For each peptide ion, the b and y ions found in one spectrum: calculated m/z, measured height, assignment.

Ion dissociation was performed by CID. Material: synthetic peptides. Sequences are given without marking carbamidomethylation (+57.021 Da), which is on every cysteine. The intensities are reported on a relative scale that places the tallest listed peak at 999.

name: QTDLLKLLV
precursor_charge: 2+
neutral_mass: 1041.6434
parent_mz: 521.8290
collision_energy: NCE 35
mass: [230.1135, 231.1703, 236.6783, 293.2203, 344.2544, 345.1405, 349.7624, 350.2054, 406.7475, 407.2758, 458.2245, 463.2895, 472.3493, 571.3086, 585.4334, 698.5175, 699.4036, 812.4876, 813.5444, 914.5921, 925.5717]
relInt: [76, 192, 1, 3, 114, 44, 5, 9, 47, 36, 92, 857, 999, 302, 443, 104, 114, 215, 385, 13, 279]
annotation: ["b2", "y2", "y4^2+", "y5^2+", "y3", "b3", "y6^2+", "b6^2+", "b7^2+", "y7^2+", "b4", "b8^2+", "y4", "b5", "y5", "y6", "b6", "b7", "y7", "y8", "b8"]

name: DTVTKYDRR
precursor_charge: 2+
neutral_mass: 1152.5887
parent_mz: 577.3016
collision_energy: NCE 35
mass: [175.1190, 217.0819, 273.1501, 305.1588, 316.1503, 331.2201, 369.2063, 412.1953, 417.1980, 419.7301, 446.2470, 469.2643, 490.2458, 519.7881, 545.2930, 609.3104, 708.3563, 737.4053, 823.3832, 838.4530, 937.5214, 979.4843]
relInt: [122, 13, 2, 1, 11, 550, 14, 9, 58, 70, 12, 31, 23, 999, 79, 18, 101, 5, 633, 13, 9, 97]
annotation: ["y1", "b2", "b5^2+", "y4^2+", "b3", "y2", "y5^2+", "b7^2+", "b4", "y6^2+", "y3", "y7^2+", "b8^2+", "y8^2+", "b5", "y4", "b6", "y5", "b7", "y6", "y7", "b8"]

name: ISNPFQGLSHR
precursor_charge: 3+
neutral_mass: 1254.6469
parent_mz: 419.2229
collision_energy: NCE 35
mass: [156.5926, 175.1190, 200.1086, 201.1234, 256.6506, 285.1613, 312.1779, 315.1663, 349.1906, 399.2099, 412.2191, 422.7249, 471.2512, 512.2939, 528.2727, 541.2749, 559.2875, 569.3154, 571.7887, 687.3461, 697.3740, 744.3675, 844.4424, 857.4516, 941.4952]
relInt: [3, 22, 13, 213, 13, 36, 21, 23, 23, 106, 12, 14, 739, 24, 999, 15, 21, 156, 823, 7, 38, 25, 6, 2, 6]
annotation: ["y2^2+", "y1", "y3^2+", "b2", "y4^2+", "y5^2+", "y2", "b3", "y6^2+", "y3", "b4", "y7^2+", "y8^2+", "y4", "y9^2+", "b10^2+", "b5", "y5", "y10^2+", "b6", "y6", "b7", "y7", "b8", "y8"]

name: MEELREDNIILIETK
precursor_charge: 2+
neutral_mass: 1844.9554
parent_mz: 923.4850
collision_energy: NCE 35
mass: [261.0904, 377.2031, 390.1329, 415.2733, 452.1975, 472.2948, 490.2871, 503.2170, 509.2189, 565.7610, 594.3295, 603.3712, 622.3030, 659.3181, 672.3801, 678.8450, 716.4553, 728.9221, 735.3871, 788.3607, 793.4434, 799.9084, 829.5393, 850.4322, 857.9647, 903.3876, 943.5823, 1017.4306, 1058.6093, 1130.5146, 1187.6519, 1243.5988, 1343.7529, 1356.6827, 1456.8369, 1469.7668, 1585.8795, 1598.8094, 1699.8571]
relInt: [4, 129, 34, 10, 7, 39, 258, 22, 51, 131, 13, 362, 246, 92, 26, 166, 165, 541, 54, 74, 407, 51, 63, 67, 41, 535, 328, 155, 63, 528, 64, 999, 29, 797, 8, 770, 8, 694, 130]
annotation: ["b2", "y3", "b3", "y7^2+", "b7^2+", "y8^2+", "y4", "b4", "b8^2+", "b9^2+", "y10^2+", "y5", "b10^2+", "b5", "y11^2+", "b11^2+", "y6", "y12^2+", "b12^2+", "b6", "y13^2+", "b13^2+", "y7", "b14^2+", "y14^2+", "b7", "y8", "b8", "y9", "b9", "y10", "b10", "y11", "b11", "y12", "b12", "y13", "b13", "b14"]

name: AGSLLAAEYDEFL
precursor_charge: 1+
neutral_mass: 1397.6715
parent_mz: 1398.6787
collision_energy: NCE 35
mass: [408.2129, 442.2660, 513.3031, 523.2399, 584.3402, 686.3032, 713.3828, 815.3458, 876.4462, 886.3829, 957.4200, 991.4731, 1070.5040, 1120.5157, 1183.5881, 1267.5841, 1270.6201, 1327.6416]
relInt: [5, 8, 20, 3, 42, 23, 116, 64, 138, 69, 92, 187, 39, 495, 16, 999, 13, 2]
annotation: ["y3", "b5", "b6", "y4", "b7", "y5", "b8", "y6", "b9", "y7", "y8", "b10", "y9", "b11", "y10", "b12", "y11", "y12"]

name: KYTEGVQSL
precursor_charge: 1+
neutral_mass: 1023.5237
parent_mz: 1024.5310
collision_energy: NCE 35
mass: [292.1656, 347.1925, 393.2133, 446.2609, 503.2824, 522.2559, 579.2773, 632.3250, 678.3457, 733.3727, 806.4043, 893.4363, 896.4360]
relInt: [23, 42, 37, 3, 19, 318, 70, 121, 999, 187, 799, 637, 212]
annotation: ["b2", "y3", "b3", "y4", "y5", "b4", "b5", "y6", "b6", "y7", "b7", "b8", "y8"]

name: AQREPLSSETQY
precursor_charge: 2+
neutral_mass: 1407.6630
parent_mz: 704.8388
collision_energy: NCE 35
mass: [200.1030, 310.1397, 348.1954, 356.2041, 391.7114, 411.1874, 435.2274, 485.2467, 499.7487, 540.2300, 550.2725, 582.2994, 605.2910, 614.3018, 627.2620, 669.3203, 695.3835, 714.2941, 782.4155, 827.3781, 869.4476, 924.4309, 998.4902, 1053.4735, 1099.5378, 1209.5746, 1227.5964]
relInt: [4, 86, 5, 114, 5, 120, 16, 337, 102, 47, 216, 41, 643, 999, 123, 31, 661, 64, 302, 21, 127, 273, 369, 71, 261, 59, 17]
annotation: ["b2", "y2", "b6^2+", "b3", "b7^2+", "y3", "b8^2+", "b4", "b9^2+", "y4", "b10^2+", "b5", "y10^2+", "b11^2+", "y5", "y11^2+", "b6", "y6", "b7", "y7", "b8", "y8", "b9", "y9", "b10", "y10", "b11"]